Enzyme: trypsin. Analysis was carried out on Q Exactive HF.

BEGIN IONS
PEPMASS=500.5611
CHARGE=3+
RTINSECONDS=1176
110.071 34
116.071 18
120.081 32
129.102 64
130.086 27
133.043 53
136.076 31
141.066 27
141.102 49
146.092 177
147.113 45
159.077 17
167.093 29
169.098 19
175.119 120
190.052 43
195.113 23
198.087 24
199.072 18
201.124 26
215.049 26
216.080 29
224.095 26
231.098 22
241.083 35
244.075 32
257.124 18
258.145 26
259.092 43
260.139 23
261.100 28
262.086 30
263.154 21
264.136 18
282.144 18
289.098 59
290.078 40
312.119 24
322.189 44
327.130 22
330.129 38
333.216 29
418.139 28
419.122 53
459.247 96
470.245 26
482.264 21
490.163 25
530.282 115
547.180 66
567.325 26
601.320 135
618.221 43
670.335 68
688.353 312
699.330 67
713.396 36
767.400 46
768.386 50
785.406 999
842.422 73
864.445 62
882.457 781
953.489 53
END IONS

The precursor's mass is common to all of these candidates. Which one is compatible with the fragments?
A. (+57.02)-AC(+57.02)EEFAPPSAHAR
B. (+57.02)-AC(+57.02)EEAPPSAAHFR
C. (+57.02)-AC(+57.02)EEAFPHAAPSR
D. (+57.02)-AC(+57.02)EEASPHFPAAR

Selected: B, (+57.02)-AC(+57.02)EEAPPSAAHFR. How many b and y ions match? 5 for A, 13 for B, 7 for C and 7 for D.

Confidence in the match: 90%
Marked peaks: 110.071 [H immonium]; 120.081 [F immonium]; 133.043 [C(cam) immonium]; 141.066 [internal SA-H2O]; 141.102 [internal AP-CO]; 159.077 [internal SA]; 169.098 [internal AP]; 175.119 [y(1)]; 195.113 [internal PP]; 231.098 [internal EE-CO]; 241.083 [internal EE-H2O]; 259.092 [internal EE]; 261.100 [a(2)]; 264.136 [internal PPS-H2O]; 282.144 [internal PPS]; 289.098 [b(2)]; 312.119 [internal EEA-H2O]; 322.189 [y(2)]; 330.129 [internal EEA]; 418.139 [b(3)]; 419.122 [internal C(+57.02)EE]; 459.247 [y(3)]; 490.163 [internal C(+57.02)EEA]; 530.282 [y(4)]; 547.180 [b(4)]; 601.320 [y(5)]; 618.221 [b(5)]; 670.335 [y(6)-H2O]; 688.353 [y(6)]; 767.400 [y(7)-H2O]; 768.386 [y(7)-NH3]; 785.406 [y(7)]; 864.445 [y(8)-H2O]; 882.457 [y(8)]; 953.489 [y(9)]